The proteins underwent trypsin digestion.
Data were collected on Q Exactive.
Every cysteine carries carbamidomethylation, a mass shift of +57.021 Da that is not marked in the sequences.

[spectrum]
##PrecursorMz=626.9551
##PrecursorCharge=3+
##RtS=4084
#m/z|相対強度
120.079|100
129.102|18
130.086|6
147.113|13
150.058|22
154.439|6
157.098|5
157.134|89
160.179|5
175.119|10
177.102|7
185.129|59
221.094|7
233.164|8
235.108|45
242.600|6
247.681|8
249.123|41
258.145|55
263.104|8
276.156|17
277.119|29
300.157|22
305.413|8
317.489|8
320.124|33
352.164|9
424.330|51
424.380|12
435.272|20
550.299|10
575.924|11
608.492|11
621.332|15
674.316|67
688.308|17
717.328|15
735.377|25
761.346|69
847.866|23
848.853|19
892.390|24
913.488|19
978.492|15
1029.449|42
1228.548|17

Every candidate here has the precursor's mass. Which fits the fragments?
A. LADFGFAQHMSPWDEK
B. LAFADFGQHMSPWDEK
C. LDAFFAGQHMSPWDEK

The peptide is LADFGFAQHMSPWDEK (A).

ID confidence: firm
Annotation:
  120.079 immonium F
  157.134 a2
  761.346 y6
  674.316 y5
  185.129 b2
  258.145 y2-H2O
  235.108 DF-CO internal
  1029.449 y8
  320.124 DFG internal
  892.390 y7
  847.866 y14^2
  300.157 b3
  129.102 y1-H2O
  688.308 y11^2
  276.156 y2
  1228.548 y10
  147.113 y1
  352.164 FGF internal
  263.104 DF internal
  130.086 y1-NH3